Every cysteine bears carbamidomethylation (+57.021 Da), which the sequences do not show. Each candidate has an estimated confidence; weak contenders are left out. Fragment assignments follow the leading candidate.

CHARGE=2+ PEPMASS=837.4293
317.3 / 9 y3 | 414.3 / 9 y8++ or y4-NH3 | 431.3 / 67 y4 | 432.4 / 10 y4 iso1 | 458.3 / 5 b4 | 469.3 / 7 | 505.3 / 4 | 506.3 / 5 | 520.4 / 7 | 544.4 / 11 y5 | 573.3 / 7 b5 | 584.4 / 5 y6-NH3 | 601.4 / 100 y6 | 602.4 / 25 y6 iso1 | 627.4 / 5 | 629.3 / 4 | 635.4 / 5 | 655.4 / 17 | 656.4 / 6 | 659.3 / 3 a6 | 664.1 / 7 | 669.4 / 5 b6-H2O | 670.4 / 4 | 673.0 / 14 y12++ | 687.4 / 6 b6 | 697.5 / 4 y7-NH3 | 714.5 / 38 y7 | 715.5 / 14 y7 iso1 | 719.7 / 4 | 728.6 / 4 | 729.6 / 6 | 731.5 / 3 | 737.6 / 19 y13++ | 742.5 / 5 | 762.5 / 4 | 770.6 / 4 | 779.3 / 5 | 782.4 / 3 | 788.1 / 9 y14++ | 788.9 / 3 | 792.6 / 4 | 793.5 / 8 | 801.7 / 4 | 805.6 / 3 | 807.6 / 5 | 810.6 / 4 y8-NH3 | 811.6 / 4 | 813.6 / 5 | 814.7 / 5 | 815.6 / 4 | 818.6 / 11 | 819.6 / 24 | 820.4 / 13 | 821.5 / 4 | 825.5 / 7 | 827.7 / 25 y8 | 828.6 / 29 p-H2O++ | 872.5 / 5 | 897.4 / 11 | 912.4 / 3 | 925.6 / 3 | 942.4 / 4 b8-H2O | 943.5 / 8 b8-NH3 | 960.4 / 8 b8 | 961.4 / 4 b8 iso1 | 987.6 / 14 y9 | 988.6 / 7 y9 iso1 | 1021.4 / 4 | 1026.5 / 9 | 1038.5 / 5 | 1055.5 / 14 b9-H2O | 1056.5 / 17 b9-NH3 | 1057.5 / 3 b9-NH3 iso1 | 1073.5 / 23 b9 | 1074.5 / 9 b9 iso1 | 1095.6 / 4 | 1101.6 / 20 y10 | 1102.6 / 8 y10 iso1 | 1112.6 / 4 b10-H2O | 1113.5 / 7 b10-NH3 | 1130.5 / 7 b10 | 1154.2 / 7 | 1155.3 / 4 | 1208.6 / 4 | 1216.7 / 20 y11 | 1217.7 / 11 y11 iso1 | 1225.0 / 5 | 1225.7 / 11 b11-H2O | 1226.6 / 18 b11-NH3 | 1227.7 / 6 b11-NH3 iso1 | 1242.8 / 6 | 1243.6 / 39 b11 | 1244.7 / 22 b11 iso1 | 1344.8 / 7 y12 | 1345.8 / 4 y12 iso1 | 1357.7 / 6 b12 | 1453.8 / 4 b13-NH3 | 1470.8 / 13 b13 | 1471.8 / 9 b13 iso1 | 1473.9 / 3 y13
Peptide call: VTEQDNCLLGINLGK [0.99]
Molecular formula: C70H120N20O25S
Monoisotopic mass: 1672.8454 Da
Intensity explained: 73%
Backbone bonds with an ion: 13 of 14
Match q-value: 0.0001
Measured neutral mass: 1672.844 Da

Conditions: Sample source (organism): Magallana gigas. Experimental condition: material: gill mitochondria; extract: phosphoprotein-enriched mitochondrial proteins. The sample was digested using trypsin. Low-resolution MS/MS; allow 0.5 m/z on fragment masses.